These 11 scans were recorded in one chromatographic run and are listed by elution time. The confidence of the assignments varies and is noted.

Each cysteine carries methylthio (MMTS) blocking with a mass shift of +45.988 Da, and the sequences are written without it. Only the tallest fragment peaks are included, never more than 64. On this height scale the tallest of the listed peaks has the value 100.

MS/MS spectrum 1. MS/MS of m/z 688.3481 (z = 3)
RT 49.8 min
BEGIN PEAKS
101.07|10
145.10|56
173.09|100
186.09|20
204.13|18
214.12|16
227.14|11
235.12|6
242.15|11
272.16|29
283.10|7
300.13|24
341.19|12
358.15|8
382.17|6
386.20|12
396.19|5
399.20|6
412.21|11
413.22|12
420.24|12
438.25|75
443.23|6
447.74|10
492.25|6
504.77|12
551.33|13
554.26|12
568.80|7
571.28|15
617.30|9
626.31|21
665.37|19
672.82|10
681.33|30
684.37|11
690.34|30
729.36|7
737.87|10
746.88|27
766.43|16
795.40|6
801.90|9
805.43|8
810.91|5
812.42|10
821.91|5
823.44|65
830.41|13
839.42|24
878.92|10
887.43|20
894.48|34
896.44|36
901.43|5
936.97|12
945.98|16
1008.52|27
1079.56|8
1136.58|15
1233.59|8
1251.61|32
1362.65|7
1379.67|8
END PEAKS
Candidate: TAVNGQLQN(deam)GANAGTNLPHGK
Confidence in the match: 0.99
Ions assigned:
173.09 b2
438.25 y4
823.44 y8
145.10 a2
896.44 y18^2
894.48 y9
1251.61 y13
681.33 y14-18^2
690.34 y14^2
272.16 b3
1008.52 y10
746.88 y15^2
300.13 NGQ internal
839.42 y17^2
626.31 y13^2
887.43 y18-18^2
665.37 y6
204.13 y2
945.98 y19^2
766.43 y7
571.28 b6
1136.58 y12
830.41 y17-18^2
554.26 b6-17
413.22 NGQL internal
386.20 b4
936.97 y19-18^2
420.24 y4-18
504.77 y10^2
684.37 b7
101.07 imm(Q)
737.87 y15-18^2
447.74 y9^2
812.42 b8
801.90 y16-18^2
617.30 y13-18^2
1233.59 y13-18
1379.67 y14
1079.56 y11
805.43 y8-18
568.80 y12^2
1362.65 y14-17
235.12 PH internal
795.40 b8-17
443.23 b5
399.20 VNGQ internal
810.91 y16^2

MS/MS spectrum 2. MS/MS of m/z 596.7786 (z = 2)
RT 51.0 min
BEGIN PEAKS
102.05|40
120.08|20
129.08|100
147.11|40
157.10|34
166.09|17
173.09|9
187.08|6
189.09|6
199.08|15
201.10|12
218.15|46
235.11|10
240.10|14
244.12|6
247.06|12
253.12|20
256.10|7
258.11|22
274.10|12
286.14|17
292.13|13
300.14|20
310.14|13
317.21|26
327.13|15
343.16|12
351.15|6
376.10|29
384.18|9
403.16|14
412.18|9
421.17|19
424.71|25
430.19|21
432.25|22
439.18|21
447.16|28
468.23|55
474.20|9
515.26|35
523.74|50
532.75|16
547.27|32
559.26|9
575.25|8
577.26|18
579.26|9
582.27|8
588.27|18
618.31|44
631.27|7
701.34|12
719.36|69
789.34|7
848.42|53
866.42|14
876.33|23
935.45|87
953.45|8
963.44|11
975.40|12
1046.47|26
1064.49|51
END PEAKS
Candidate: GAES(-h2o)FTADDVAK
Confidence in the match: 0.60
Alternative assignments: GAESFT(-h2o)ADDVAK, probability 0.20
The doubt is over which residue is modified.
Ions assigned (best match):
935.45 y9
719.36 y7
468.23 y9^2
848.42 y8-18
1064.49 y10
523.74 y10-18^2
218.15 y2
618.31 y6
147.11 y1
102.05 imm(E)
547.27 y5
1046.47 y10-18
424.71 y8-18^2
876.33 b9
258.11 b3
432.25 y4
120.08 imm(F)
286.14 DVA internal
532.75 y10^2
327.13 b4
866.42 y8
240.10 b3-18
975.40 b10
701.34 y7-18
559.26 y11-18^2
173.09 TA internal
474.20 b5
575.25 b6

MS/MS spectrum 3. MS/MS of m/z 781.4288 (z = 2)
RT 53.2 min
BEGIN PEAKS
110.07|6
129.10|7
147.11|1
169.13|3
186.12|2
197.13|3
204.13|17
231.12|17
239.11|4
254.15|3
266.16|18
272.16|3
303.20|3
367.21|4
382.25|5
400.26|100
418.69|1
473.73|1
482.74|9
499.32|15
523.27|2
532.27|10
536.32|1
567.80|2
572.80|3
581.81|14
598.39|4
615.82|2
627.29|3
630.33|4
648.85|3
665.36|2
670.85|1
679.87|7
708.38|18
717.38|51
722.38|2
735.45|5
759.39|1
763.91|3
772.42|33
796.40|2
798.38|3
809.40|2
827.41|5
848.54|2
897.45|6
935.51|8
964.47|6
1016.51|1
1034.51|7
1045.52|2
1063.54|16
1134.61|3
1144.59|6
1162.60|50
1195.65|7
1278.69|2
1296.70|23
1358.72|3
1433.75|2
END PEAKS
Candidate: KHTMESLHVVPVGK
Confidence in the match: 0.75
Ions assigned:
400.26 y4
717.38 y13^2
1162.60 b10
772.42 parent-18^2
1296.70 y12
266.16 b2
708.38 b13^2
204.13 y2
1063.54 b9
499.32 y5
581.81 b10^2
532.27 b9^2
482.74 b8^2
679.87 b12^2
1195.65 y11
129.10 y1-18
964.47 b8
110.07 imm(H)
1144.59 b10-18
382.25 y4-18
735.45 y7
827.41 b7
367.21 b3
239.11 HT internal
630.33 b11^2
598.39 y6
303.20 y3
627.29 b5
197.13 VP internal
169.13 VP-28 internal
648.85 y12^2
254.15 PVG internal
1134.61 a10
572.80 b10-18^2
1358.72 b12
186.12 y2-18
1433.75 y13
1278.69 y12-18
1045.52 b9-18
848.54 y8
809.40 b7-18
523.27 b9-18^2
147.11 y1
670.85 b12-18^2

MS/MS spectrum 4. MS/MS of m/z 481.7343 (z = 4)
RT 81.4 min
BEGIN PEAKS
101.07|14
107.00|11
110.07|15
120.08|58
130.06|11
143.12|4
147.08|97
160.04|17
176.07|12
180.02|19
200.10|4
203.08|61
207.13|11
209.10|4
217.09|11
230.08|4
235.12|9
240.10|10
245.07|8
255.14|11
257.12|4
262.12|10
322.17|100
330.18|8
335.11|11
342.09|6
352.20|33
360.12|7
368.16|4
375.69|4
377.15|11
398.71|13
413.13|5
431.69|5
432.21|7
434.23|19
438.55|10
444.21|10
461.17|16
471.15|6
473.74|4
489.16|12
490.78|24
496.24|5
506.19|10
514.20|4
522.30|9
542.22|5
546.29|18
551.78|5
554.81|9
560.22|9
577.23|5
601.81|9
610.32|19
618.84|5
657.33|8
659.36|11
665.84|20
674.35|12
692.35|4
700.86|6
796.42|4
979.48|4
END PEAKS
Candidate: none found

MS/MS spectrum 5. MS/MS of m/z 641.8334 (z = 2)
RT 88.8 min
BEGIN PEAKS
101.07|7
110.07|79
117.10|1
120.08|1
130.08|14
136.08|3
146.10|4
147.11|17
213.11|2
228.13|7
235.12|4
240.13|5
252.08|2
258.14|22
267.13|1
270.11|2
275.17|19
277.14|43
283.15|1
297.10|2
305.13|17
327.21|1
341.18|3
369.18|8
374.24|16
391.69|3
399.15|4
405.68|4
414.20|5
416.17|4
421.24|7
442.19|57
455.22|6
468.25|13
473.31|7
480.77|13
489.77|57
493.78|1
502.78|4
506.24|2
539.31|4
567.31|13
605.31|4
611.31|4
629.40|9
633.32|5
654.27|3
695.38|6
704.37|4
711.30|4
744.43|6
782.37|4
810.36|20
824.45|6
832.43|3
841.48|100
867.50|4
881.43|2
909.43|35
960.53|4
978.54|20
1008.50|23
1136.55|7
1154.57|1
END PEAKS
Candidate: (+26)-FMHPDGVVVQK
Confidence in the match: 0.80
Ions assigned:
841.48 y8
110.07 imm(H)
489.77 y9^2
442.19 b3
277.14 a2
909.43 b8
1008.50 b9
258.14 y2-17
978.54 y9
810.36 b7
275.17 y2
147.11 y1
305.13 b2
374.24 y3
567.31 PDGVVV internal
480.77 y9-18^2
468.25 PDGVV internal
629.40 y6
369.18 PDGV internal
1136.55 b10
101.07 imm(Q)
473.31 y4
228.13 VQ internal
421.24 y8^2
455.22 b8^2
744.43 y7
824.45 y8-17
414.20 a3
633.32 parent-17^2
235.12 HP internal
960.53 y9-18
711.30 b6
405.68 b7^2
782.37 a7
146.10 a1
654.27 b5
881.43 a8
270.11 PDG internal
120.08 imm(F)

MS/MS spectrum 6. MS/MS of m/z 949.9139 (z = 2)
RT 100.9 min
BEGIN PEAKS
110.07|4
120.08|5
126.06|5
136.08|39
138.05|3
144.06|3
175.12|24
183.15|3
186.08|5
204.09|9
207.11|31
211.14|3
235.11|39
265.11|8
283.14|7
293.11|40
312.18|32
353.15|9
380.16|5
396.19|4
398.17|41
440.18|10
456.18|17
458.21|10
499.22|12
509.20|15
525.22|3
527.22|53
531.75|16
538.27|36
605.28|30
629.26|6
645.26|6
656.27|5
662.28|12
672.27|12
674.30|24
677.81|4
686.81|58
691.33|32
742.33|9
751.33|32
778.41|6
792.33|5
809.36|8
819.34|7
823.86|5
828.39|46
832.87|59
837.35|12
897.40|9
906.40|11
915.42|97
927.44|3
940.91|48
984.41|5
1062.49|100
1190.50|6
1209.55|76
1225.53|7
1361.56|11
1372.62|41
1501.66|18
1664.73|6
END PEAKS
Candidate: SFYEYFFSHH(ox)PEHR
Confidence in the match: 0.75
Ions assigned:
1062.49 y8
915.42 y7
1209.55 y9
832.87 y12^2
686.81 y10^2
527.22 b4
940.91 parent-18^2
828.39 y6
398.17 b3
1372.62 y10
293.11 YE internal
136.08 imm(Y)
235.11 b2
538.27 y4
691.33 y5
751.33 y11^2
312.18 y2
207.11 a2
605.28 y9^2
674.30 y5-17
175.12 y1
1501.66 y11
456.18 YEY internal
531.75 y8^2
509.20 b4-18
672.27 b5-18
837.35 b6
499.22 a4
1361.56 b10
906.40 y13^2
440.18 FYE internal
458.21 y7^2
742.33 y11-18^2
897.40 y7-18
809.36 a6
819.34 b6-18
1664.73 y12
1190.50 b9-18
823.86 y12-18^2
120.08 imm(F)
984.41 b7
380.16 b3-18
677.81 y10-18^2
110.07 imm(H)

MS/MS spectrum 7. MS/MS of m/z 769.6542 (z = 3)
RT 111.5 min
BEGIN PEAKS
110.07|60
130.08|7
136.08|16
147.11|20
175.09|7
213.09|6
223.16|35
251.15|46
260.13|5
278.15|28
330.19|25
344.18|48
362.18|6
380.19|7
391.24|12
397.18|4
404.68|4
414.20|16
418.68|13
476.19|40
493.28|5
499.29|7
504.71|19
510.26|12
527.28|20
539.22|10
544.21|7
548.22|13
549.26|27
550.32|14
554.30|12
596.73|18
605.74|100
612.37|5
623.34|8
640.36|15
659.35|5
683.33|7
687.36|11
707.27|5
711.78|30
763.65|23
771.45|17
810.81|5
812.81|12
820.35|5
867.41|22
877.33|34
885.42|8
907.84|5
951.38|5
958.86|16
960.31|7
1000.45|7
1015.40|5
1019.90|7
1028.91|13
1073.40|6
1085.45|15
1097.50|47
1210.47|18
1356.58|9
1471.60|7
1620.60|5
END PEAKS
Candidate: HLEN(deam)GRCDSEDPDWQSLMK
Confidence in the match: 0.45
Alternative assignments: HLENGRCDSEDPDWQ(deam)SLMK, probability 0.15
The doubt is over which residue is modified.
Ions assigned (best match):
110.07 imm(H)
251.15 b2
223.16 a2
278.15 y2
763.65 parent-18^3
147.11 y1
958.86 b16^2
1085.45 y18^2
1028.91 y17^2
391.24 y3
1019.90 y17-18^2
380.19 b3
362.18 b3-18
1015.40 b17^2

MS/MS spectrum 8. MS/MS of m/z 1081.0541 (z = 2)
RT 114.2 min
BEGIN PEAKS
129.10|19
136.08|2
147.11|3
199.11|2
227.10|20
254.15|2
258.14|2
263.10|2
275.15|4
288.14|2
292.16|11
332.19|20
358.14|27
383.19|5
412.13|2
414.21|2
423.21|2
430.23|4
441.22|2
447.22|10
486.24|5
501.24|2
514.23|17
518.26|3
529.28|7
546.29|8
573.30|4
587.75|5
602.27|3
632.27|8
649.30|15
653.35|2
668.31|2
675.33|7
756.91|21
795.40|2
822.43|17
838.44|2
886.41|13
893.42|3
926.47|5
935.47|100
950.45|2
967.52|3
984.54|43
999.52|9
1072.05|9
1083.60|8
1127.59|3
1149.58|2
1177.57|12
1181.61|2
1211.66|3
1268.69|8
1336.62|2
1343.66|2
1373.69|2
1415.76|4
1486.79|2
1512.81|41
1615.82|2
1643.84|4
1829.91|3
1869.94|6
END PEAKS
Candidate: YKPEMPFGQVPVLEVDGQK
Confidence in the match: 0.75
Ions assigned:
935.47 y17^2
984.54 y9
1512.81 y14
358.14 PEM internal
756.91 y14^2
227.10 PE internal
332.19 y3
129.10 y1-18
822.43 y15^2
649.30 b5
1177.57 b10
292.16 b2
447.22 y4
999.52 y18^2
1072.05 parent-18^2
546.29 y5
1083.60 y10
1268.69 y12
632.27 b5-17
675.33 y6
529.28 PFGQV internal
1869.94 y17
926.47 y17-18^2
486.24 KPEM internal
1643.84 y15
1415.76 y13
518.26 b4
147.11 y1
1829.91 b16
1211.66 y11
602.27 PEMPF internal
893.42 b7
199.11 PE-28 internal
1373.69 b12
653.35 PVLEVD internal
1615.82 b14
1486.79 b13
136.08 imm(Y)
1149.58 a10

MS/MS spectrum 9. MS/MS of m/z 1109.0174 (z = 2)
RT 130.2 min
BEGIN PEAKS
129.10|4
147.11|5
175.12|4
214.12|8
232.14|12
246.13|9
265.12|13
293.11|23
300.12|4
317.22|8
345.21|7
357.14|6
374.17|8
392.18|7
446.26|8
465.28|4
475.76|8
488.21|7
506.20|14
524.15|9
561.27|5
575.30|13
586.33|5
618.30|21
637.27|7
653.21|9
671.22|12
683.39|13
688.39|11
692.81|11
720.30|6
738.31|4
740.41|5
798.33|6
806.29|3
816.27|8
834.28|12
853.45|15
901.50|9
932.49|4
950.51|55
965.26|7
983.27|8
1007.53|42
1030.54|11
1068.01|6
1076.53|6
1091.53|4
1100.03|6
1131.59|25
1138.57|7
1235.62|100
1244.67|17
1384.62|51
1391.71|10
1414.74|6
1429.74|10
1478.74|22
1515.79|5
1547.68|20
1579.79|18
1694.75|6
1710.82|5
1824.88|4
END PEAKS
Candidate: EYVNMTSM(ox)LTENVIEEAVK with an M+1 precursor
Confidence in the match: 0.90
Ions assigned:
1131.59 y10
293.11 b2
1478.74 y13
1579.79 y14
1244.67 y11
265.12 a2
575.30 y5
1030.54 y9
688.39 y6
1391.71 y12
901.50 y8
317.22 y3
446.26 y4
374.17 b3-18
637.27 b5
488.21 b4-18
392.18 b3
1076.53 parent-64^2
1414.74 y13-64
720.30 b6-18
1515.79 y14-64
147.11 y1
1710.82 y15
129.10 y1-18
1824.88 y16
738.31 b6

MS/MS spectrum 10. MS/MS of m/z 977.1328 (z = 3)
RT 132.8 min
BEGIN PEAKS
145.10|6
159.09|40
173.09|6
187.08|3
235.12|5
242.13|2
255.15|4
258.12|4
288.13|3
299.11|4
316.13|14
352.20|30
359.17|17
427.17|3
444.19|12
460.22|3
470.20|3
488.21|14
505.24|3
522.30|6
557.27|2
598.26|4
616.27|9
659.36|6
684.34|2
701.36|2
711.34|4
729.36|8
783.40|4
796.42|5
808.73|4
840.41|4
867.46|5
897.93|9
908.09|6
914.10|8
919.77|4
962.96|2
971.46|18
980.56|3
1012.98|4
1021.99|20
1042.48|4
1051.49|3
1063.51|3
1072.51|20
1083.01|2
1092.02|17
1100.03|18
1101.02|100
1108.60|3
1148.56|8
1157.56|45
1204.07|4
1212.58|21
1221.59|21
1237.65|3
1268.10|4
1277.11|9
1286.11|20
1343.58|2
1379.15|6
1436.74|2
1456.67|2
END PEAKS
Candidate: TAWEQLGTTFNDEAQQ(deam)QLAHHGLPHV
Confidence in the match: 0.80
Alternative assignments: TAWEQLGTTFNDEAQ(deam)QQLAHHGLPHV, probability 0.10; TAWEQLGTTFNDEAQQQ(deam)LAHHGLPHV, probability 0.10
The doubt is over which residue is modified.
Ions assigned (best match):
1101.02 y20^2
1157.56 y21^2
159.09 imm(W)
352.20 y3
1212.58 y22-18^2
1221.59 y22^2
1286.11 y23^2
1021.99 y18^2
1072.51 y19^2
971.46 y17^2
1092.02 y20-18^2
359.17 b3
316.13 WE internal
488.21 b4
444.19 WEQ internal
1277.11 y23-18^2
897.93 y16^2
616.27 b5
729.36 b6
1148.56 y21-18^2
659.36 y6
522.30 y5
145.10 a2
173.09 b2
1379.15 y24^2
796.42 y7
867.46 y8
235.12 PH internal
255.15 y2
783.40 y14^2
711.34 b6-18
598.26 b5-18
919.77 y24^3
1012.98 y18-18^2
1063.51 y19-18^2
470.20 b4-18
288.13 WE-28 internal
1237.65 y11
460.22 a4
1108.60 y10
557.27 WEQL internal
701.36 a6
962.96 y17-17^2
1436.74 y13

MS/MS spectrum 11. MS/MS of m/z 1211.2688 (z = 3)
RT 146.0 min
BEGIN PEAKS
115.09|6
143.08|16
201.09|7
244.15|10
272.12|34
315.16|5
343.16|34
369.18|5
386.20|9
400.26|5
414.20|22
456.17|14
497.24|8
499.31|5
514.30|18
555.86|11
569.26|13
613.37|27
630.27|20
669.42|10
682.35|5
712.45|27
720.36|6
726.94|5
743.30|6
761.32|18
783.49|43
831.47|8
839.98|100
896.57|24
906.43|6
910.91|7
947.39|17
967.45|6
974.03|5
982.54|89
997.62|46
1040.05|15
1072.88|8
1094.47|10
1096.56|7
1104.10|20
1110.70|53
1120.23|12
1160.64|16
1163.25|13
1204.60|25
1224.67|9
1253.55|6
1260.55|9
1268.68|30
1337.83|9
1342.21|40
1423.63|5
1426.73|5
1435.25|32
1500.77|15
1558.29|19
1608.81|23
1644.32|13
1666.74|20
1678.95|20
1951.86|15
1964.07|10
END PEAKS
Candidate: AAEAATDMWFSELKDPGMPEDNILTLAVVNRPK with an M+2 precursor
Confidence in the match: 0.99
Ions assigned:
839.98 y15^2
982.54 y18^2
1110.70 y10
997.62 y9
783.49 y7
1342.21 y24^2
343.16 b4
272.12 b3
1435.25 y25^2
1268.68 y23^2
613.37 y5
712.45 y6
1204.60 parent-18^3
896.57 y8
1608.81 y28^2
414.20 b5
1678.95 y15
1104.10 y20^2
630.27 b7
1666.74 b15
1558.29 y27^2
761.32 b8
947.39 b9
143.08 b2
1160.64 y21^2
1951.86 b18
1040.05 y19^2
1500.77 y26^2
456.17 PEDN internal
569.26 PEDNI internal
1644.32 y29^2
1163.25 y31^3
555.86 y10^2
669.42 y12^2
1094.47 b10
1964.07 y18
386.20 a5
1337.83 y12
497.24 b6-18
831.47 y15-17^2
910.91 b17^2
201.09 AE internal
115.09 a2
743.30 b8-18
726.94 y13^2
974.03 y18-17^2
1423.63 b13
315.16 a4
682.35 PEDNIL internal
499.31 y9^2
1426.73 y25-17^2

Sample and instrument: Material from Heligmosomoides polygyrus bakeri was analysed. L4 larvae collected 6 days post infection, cultured in vitro by sex; excretory-secretory proteins trypsin digested; LC-MS/MS on LTQ Orbitrap Elite (HCD); Mascot search against NCBInr Nematoda. Sample conditions: material: excretory-secretory products; time: L4 stage (6 days post infection). The proteins had been digested by trypsin. The instrument in this experiment was LTQ Orbitrap Elite.